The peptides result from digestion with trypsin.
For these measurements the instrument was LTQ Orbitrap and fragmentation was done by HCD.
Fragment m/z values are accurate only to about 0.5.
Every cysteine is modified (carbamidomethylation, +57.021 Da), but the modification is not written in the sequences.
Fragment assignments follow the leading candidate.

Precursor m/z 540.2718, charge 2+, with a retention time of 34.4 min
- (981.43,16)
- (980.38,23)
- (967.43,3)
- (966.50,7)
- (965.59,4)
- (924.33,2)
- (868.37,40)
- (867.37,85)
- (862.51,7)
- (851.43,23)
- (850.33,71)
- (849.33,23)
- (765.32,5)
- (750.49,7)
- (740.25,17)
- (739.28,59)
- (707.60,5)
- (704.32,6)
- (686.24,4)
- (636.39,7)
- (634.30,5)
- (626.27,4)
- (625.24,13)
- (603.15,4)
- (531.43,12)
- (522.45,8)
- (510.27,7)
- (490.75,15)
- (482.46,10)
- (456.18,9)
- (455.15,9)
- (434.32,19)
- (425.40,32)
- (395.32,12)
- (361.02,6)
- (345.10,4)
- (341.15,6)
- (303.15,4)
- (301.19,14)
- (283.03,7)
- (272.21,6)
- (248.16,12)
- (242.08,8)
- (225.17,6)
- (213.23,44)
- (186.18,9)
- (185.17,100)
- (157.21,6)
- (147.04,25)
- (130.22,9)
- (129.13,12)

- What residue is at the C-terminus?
  Lysine, symbol K.

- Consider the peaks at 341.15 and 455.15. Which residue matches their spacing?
  The spacing comes out at 114.00. That corresponds to asparagine (N), residue mass 114.04.

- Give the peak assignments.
  147.04 y1 | 248.16 y2 | 395.32 y3 | 510.27 y4 | 625.24 y5 | 739.28 y6 | 867.37 y7 | 434.32 y7(2+) | 980.38 y8 | 490.75 y8(2+) | 213.23 b2 | 341.15 b3 | 455.15 b4 | 129.13 y1-H2O | 849.33 y7-H2O | 850.33 y7-NH3 | 185.17 a2 | 531.43 parent-H2O(2+) | 626.27 y5 M+1 | 740.25 y6 M+1 | 851.43 y7-NH3 M+1 | 868.37 y7 M+1 | 981.43 y8 M+1

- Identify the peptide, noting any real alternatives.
  VLQNDDFTK
Probability: 0.99

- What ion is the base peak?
  m/z 185.17 = a2; the first 2 residues (VL), charge 1+, minus CO.

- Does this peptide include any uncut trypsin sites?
  None present.